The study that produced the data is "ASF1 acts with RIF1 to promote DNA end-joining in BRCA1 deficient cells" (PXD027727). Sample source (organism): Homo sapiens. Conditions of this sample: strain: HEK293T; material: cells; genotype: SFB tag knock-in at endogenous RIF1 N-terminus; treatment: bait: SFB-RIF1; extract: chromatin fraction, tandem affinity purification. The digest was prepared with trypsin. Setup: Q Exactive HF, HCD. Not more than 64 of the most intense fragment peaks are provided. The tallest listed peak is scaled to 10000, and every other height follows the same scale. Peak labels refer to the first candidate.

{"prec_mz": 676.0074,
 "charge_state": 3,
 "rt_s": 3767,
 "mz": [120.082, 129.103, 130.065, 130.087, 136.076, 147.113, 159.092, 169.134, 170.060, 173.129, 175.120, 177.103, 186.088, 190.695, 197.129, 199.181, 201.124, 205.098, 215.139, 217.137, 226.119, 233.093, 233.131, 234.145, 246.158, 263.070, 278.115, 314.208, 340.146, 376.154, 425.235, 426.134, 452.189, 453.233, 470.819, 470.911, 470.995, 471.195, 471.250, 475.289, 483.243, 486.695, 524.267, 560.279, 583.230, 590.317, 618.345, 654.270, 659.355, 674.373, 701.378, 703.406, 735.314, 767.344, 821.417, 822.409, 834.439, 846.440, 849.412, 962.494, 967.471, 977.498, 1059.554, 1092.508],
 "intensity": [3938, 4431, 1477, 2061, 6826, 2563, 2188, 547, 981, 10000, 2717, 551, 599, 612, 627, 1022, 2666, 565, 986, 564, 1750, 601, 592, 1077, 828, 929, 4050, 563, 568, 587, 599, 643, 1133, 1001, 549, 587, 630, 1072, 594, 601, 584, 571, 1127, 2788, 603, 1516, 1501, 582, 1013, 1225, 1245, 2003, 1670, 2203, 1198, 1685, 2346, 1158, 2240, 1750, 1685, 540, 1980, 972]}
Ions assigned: [(147.113, "y1 +K"), (234.145, "y2 +S"), (475.289, "y4 +QL"), (590.317, "y5 +D"), (703.406, "y6 +L"), (834.439, "y7 +M"), (962.494, "y8 +Q"), (1059.554, "y9 +P"), (201.124, "b2 +SI"), (314.208, "b3 +L"), (967.471, "b9"), (129.103, "y1-H2O"), (130.087, "y1-NH3"), (173.129, "a2"), (340.146, "internal AMH"), (452.189, "internal HAQD"), (453.233, "internal LAMH")]
Rank 1: SILAMHAQDPQMLDQLSK
How sure: very strong, 99%
Also possible: n/a
Mods: none
Theoretical neutral mass: 2025.0023 Da
Precursor mass error: -1.0 ppm
Intensity explained: 38%
Cleavages seen: 10 of 17
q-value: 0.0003
Protein: LIM domain-binding protein 1 (LDB1, Q86U70)
Protein positions: 211-228
Measured neutral mass: 2025.000 Da
Residues the ladder does not order: S1-I2, A4-D9, Q15-L16